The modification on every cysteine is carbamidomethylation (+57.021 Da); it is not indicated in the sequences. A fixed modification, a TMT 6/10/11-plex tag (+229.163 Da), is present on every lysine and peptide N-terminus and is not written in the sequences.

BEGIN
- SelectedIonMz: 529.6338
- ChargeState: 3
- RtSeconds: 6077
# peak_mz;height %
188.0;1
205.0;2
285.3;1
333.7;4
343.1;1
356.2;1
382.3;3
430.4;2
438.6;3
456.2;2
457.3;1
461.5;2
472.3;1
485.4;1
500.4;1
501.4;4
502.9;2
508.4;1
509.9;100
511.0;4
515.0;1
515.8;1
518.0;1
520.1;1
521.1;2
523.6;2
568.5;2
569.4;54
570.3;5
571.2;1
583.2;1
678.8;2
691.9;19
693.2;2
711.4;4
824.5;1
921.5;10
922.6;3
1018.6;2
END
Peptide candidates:
#1 EPLPPIQQHIW [99%]
Precursor error: -1.5 ppm
Explained intensity: 82%
Protein match: X-ray repair cross-complementing protein 5 (XRCC5, P13010)
Taxon: Homo sapiens
Termini: one end was not made by the enzyme
Order not shown by the fragments: E1-L3, Q7-I10
What each peak is: y(5) = 711.4; y(6) = 824.5; y(7) = 921.5; y(8) = 1018.6; y(8) 2+ = 509.9; b(3) = 569.4; b(4) 2+ = 333.7; b(5) 2+ = 382.3; b(10) 2+ = 691.9; precursor-H2O 3+ = 523.6; b(3) isotope = 570.3; y(7) isotope = 922.6

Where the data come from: The biological material was derived from Homo sapiens. Recorded for this sample: fraction: 2. Proteins were proteolysed with trypsin. Data were collected with CID fragmentation on Orbitrap Fusion Lumos. Fragment masses are of low resolution, good to about 0.5 m/z.